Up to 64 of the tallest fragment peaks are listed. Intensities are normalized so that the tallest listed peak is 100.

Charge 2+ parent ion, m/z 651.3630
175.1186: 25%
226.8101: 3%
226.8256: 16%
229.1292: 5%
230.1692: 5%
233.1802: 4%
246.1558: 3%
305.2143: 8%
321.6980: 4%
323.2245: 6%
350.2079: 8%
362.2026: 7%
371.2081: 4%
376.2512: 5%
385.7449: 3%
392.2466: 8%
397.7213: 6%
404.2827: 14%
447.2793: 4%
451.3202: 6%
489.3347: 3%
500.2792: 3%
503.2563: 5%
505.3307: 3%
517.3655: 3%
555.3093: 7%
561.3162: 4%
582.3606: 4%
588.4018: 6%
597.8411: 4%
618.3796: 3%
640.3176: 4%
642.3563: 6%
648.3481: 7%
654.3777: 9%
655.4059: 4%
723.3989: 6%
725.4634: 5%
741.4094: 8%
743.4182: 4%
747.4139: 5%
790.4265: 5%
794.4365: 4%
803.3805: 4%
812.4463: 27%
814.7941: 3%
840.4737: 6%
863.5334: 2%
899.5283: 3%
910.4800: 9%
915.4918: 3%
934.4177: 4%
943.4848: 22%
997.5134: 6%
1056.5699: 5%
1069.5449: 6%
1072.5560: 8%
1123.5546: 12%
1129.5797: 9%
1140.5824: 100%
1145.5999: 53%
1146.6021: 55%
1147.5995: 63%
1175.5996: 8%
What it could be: {"[+304.2071]-SYVSAMIAR": "99%"}
Calculated monoisotopic mass: 1300.7134 Da
Precursor error: -1.5 ppm
Share of listed intensity explained: 26%
Backbone bonds with an ion: 8 of 8
From protein: Lipoprotein (Bd3070, Q6MIS8)
Residues: 192-200
Taxon: Bdellovibrio bacteriovorus
Neutral mass: 1300.711 Da
Peak labels:
175.1186  y1
246.1558  y2
561.3162  y5
648.3481  y6
747.4139  y7
910.4800  y8
392.2466  b1
555.3093  b2
654.3777  b3
741.4094  b4
812.4463  b5
943.4848  b6
1056.5699  b7
229.1292  y2-NH3
723.3989  b4-H2O
794.4365  b5-H2O
915.4918  a6
642.3563  prec-H2O^2+
305.2143  tag ion

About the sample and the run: Taxonomy: Bdellovibrio bacteriovorus HD100. The sample: strain: HD100 and K-12 MG1655; material: cell pellet; genotype: wild type; medium: Ca/HEPES buffer. Enzyme: trypsin. Acquired on Orbitrap Fusion Lumos.